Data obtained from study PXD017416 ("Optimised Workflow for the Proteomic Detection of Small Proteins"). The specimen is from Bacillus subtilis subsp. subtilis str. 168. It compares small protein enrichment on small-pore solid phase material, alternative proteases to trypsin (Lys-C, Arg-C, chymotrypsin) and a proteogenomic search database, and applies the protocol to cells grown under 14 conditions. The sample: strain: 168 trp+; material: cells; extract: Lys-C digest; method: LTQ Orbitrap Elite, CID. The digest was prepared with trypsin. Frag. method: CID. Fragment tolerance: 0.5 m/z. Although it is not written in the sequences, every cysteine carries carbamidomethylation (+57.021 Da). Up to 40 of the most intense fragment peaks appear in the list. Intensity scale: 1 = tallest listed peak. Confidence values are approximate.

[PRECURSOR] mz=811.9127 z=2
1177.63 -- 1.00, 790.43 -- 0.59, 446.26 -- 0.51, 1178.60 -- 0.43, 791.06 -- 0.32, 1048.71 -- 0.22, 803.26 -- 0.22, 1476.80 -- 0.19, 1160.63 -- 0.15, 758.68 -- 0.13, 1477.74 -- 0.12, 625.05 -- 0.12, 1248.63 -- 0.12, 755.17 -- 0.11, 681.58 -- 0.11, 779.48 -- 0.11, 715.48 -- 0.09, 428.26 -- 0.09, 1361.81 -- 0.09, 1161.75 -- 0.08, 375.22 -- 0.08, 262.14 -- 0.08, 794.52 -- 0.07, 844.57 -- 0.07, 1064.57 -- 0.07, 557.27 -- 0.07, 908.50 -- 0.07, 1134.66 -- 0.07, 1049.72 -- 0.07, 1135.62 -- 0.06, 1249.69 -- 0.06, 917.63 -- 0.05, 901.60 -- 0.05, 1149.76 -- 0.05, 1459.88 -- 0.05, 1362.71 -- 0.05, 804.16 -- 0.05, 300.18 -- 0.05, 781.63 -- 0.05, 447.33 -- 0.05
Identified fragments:
375.22 b3
428.26 b4-H2O or y4-H2O
446.26 y4 or b4
557.27 y5-H2O
625.05 y11++
681.58 y12++ or b12++
715.48 b6
755.17 y13++
779.48 y7
803.26 precursor-H2O++
844.57 b7
901.60 b8
908.50 y8
1048.71 b9
1049.72 b9 M+1
1064.57 y9
1149.76 a10
1160.63 b10-NH3 or y10-NH3
1177.63 y10
1178.60 y10 M+1
1248.63 y11
1249.69 y11 M+1
1361.81 y12 or b12
1459.88 b13-NH3
1476.80 b13
1477.74 b13 M+1
Proposed peptides:
- [Carbamyl]-AFIALREGFEPSDK, probability 0.85
Formula: C73H111N19O23
Precursor mass error: +0.5 ppm
Protein: Acetyl-coenzyme A synthetase (acsA, P39062)
Organism: Bacillus subtilis
Precursor neutral mass: 1621.811 Da